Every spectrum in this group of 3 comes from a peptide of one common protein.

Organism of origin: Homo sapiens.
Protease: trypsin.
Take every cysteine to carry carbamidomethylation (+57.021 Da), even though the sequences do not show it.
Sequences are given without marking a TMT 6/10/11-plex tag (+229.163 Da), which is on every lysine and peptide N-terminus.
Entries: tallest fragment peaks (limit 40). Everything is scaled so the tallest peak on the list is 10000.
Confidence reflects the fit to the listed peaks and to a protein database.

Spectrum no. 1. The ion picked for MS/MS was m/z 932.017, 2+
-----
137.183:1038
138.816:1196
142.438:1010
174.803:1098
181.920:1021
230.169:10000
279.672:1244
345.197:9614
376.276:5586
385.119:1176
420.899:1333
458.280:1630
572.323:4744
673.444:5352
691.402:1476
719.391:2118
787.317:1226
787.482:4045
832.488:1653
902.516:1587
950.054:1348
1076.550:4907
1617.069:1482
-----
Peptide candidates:
1) DLNFLEDNPSLK (almost certain, 99%)
Peak annotations: 230.169 -> tag ion | 345.197 -> b1 | 376.276 -> y1 | 673.444 -> y4 | 1076.550 -> b7 | 572.323 -> b3 | 787.482 -> y5 | 719.391 -> b4 | 458.280 -> b2 | 902.516 -> y6 | 691.402 -> a4

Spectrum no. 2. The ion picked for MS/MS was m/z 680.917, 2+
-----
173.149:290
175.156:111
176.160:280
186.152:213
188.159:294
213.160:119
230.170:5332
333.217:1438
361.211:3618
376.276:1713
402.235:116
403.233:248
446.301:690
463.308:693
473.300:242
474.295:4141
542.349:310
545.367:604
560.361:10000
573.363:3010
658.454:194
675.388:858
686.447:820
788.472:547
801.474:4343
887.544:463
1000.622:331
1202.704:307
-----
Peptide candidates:
1) MLVLDPSK (almost certain, 99%)
Peak annotations: 560.361 -> y3 | 230.170 -> tag ion | 801.474 -> b5 | 474.295 -> b2 | 361.211 -> b1 | 573.363 -> b3 | 376.276 -> y1 | 333.217 -> a1 | 675.388 -> y4 | 686.447 -> b4 | 463.308 -> y2 | 446.301 -> a2 | 545.367 -> a3 | 788.472 -> y5 | 887.544 -> y6 | 1000.622 -> y7 | 542.349 -> y3-18 | 658.454 -> a4 | 213.160 -> int(LV)

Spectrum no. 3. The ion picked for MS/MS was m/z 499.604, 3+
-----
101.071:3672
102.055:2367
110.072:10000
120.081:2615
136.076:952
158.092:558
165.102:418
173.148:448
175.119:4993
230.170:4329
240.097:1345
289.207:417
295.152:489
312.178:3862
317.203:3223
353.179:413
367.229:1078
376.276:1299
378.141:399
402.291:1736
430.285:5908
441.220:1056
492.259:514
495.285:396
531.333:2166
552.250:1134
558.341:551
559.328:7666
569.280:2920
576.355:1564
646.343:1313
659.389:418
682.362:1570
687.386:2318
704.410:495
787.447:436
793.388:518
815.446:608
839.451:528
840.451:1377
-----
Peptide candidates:
1) SLEQQLQEHR (almost certain, 99%)
Peak annotations: 110.072 -> imm. H | 559.328 -> b3 | 430.285 -> b2 | 175.119 -> y1 | 230.170 -> tag ion | 312.178 -> y2 | 101.071 -> imm. Q | 317.203 -> b1 | 569.280 -> y4 | 102.055 -> imm. E | 687.386 -> b4 | 531.333 -> a3 | 402.291 -> a2 | 682.362 -> y5 | 552.250 -> y4-17 | 441.220 -> y3 | 815.446 -> b5 | 158.092 -> y1-17 | 793.388 -> y6-17 | 295.152 -> y2-17 | 787.447 -> a5 | 659.389 -> a4 | 289.207 -> a1

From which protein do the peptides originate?
Serine/threonine-protein kinase SIK2 (SIK2, Q9H0K1).

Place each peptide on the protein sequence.
MLVLDPSK (251-258), DLNFLEDNPSLK (525-536), SLEQQLQEHR (707-716).

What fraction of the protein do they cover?
Sequence coverage: 30/926 residues, 3%.